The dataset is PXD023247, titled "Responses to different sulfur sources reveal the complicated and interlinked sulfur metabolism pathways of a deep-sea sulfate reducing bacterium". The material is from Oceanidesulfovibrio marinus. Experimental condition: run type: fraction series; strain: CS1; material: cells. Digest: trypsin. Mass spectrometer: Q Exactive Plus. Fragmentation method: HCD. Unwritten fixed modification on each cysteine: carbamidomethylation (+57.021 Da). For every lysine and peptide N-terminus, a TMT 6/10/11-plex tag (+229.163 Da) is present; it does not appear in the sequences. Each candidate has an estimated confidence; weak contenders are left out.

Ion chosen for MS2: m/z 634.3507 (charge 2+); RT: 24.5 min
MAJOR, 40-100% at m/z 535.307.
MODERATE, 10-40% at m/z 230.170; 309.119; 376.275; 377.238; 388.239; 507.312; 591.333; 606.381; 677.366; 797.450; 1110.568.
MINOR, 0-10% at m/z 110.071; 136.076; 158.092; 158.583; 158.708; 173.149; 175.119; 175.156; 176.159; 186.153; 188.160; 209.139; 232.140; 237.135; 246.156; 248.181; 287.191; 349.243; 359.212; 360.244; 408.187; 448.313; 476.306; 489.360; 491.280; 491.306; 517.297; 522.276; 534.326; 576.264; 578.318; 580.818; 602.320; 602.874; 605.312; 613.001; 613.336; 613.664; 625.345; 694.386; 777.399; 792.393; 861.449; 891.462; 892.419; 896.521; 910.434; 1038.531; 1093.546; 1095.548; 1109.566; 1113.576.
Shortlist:
1) FVDGEDK 0.99
Modifications: only the fixed ones
Formula: C51[13C]8H92N10[15N]2O18
Monoisotopic mass: 1266.6862 Da
Precursor mass error: +0.5 ppm
Matched intensity: 31%
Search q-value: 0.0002
Protein: Uncharacterized protein (DQK91_06875, A0A6P1ZLS8)
Location: 89-95
Organism: Oceanidesulfovibrio marinus
Precursor neutral mass: 1266.687 Da
Order taken from the database: G4-E5
Fragment annotation: 230.17 [cleaved tag], 349.24 [a1], 376.28 [y1], 377.24 [b1], 448.31 [a2], 476.31 [b2], 491.31 [y2], 591.33 [b3], 625.35 [parent-H2O++], 677.37 [y4], 777.40 [b5], 792.39 [y5], 891.46 [y6], 892.42 [b6]